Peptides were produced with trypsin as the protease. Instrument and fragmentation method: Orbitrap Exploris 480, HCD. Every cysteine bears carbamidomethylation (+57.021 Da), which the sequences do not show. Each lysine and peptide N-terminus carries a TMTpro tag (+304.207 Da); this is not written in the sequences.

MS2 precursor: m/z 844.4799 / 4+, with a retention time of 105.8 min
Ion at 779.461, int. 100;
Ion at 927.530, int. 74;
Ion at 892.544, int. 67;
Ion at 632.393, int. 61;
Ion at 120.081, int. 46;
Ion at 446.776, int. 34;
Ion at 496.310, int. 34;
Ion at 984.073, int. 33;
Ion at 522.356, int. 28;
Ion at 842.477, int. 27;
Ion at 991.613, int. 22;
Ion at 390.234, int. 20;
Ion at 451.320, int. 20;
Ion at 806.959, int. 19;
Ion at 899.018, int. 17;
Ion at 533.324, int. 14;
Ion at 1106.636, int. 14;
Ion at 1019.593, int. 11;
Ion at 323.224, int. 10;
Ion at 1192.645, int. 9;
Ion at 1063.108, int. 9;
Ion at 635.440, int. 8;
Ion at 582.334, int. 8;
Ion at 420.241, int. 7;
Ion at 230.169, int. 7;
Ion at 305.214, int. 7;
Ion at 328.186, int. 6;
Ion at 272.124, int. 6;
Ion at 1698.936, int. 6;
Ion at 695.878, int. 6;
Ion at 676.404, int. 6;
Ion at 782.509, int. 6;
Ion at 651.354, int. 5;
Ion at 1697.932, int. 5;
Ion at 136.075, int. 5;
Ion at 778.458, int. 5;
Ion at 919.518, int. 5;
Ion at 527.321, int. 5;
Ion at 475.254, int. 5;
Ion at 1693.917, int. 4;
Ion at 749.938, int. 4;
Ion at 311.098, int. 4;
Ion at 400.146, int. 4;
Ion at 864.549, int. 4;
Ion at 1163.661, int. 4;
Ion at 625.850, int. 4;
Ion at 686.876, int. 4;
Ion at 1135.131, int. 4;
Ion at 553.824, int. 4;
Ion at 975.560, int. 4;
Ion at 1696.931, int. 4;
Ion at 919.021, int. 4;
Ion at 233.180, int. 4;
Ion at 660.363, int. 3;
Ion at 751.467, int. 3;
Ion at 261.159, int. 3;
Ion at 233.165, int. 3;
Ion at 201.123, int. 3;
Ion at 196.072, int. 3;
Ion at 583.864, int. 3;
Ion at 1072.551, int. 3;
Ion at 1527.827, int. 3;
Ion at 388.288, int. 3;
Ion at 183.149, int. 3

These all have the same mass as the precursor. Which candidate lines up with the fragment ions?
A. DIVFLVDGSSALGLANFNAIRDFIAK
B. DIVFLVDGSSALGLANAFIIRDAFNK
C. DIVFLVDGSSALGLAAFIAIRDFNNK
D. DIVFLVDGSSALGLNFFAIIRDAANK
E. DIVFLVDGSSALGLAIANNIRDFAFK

Option: A; peptide: DIVFLVDGSSALGLANFNAIRDFIAK.

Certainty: high, 99%
Fragment assignments: 451.32 y1, 522.36 y2, 635.44 y3, 782.51 y4, 527.32 y6 2+, 583.86 y7 2+, 676.40 y9 2+, 749.94 y10 2+, 806.96 y11 2+, 842.48 y12 2+, 899.02 y13 2+, 927.53 y14 2+, 984.07 y15 2+, 1019.59 y16 2+, 1063.11 y17 2+, 1135.13 y19 2+, 1192.65 y20 2+, 420.24 b1, 533.32 b2, 632.39 b3, 779.46 b4, 892.54 b5, 991.61 b6, 1106.64 b7, 1163.66 b8, 919.02 y14-NH3 2+, 975.56 y15-NH3 2+, 751.47 a4, 864.55 a5, 233.17 internal-FL-CO, 261.16 internal-FL, 272.12 internal-VDG, 328.19 internal-LVD, 475.25 internal-FLVD, 120.08 imm. F, 305.21 cleaved tag, 919.52 y14-NH3 2+ isotope